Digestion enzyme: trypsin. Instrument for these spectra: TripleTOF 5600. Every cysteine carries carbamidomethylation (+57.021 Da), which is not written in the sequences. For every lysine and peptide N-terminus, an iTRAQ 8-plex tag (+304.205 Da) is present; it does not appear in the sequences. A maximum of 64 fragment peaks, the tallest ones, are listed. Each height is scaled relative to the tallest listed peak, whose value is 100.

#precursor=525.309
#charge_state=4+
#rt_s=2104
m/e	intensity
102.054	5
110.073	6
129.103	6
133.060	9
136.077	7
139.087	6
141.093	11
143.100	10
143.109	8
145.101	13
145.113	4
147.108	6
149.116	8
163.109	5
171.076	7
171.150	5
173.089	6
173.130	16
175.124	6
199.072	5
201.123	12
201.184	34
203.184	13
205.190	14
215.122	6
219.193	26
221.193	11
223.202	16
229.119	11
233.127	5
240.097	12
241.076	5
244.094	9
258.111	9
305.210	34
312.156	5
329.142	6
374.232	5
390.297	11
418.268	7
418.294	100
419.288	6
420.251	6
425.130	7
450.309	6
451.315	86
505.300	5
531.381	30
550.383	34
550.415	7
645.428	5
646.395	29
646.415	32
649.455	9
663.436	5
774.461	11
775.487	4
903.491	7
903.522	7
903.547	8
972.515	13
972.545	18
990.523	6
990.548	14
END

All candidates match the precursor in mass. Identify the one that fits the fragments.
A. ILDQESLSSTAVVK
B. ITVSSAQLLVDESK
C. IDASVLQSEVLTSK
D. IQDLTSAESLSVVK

ILDQESLSSTAVVK, candidate A. Ion types: b and y; matched: 9 for A, 2 for B, 3 for C and 5 for D.

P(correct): 0.99
Marked peaks: 102.054 -> Imm-E, 173.130 -> internal SL-CO, 201.123 -> internal SL, 229.119 -> internal LD, 244.094 -> internal DQ, 305.210 -> tag ion, 390.297 -> a1, 418.294 -> b1, 451.315 -> y1, 531.381 -> b2, 550.383 -> y2, 646.415 -> b3, 649.455 -> y3, 774.461 -> b4, 903.522 -> b5, 972.545 -> b6-H2O, 990.548 -> b6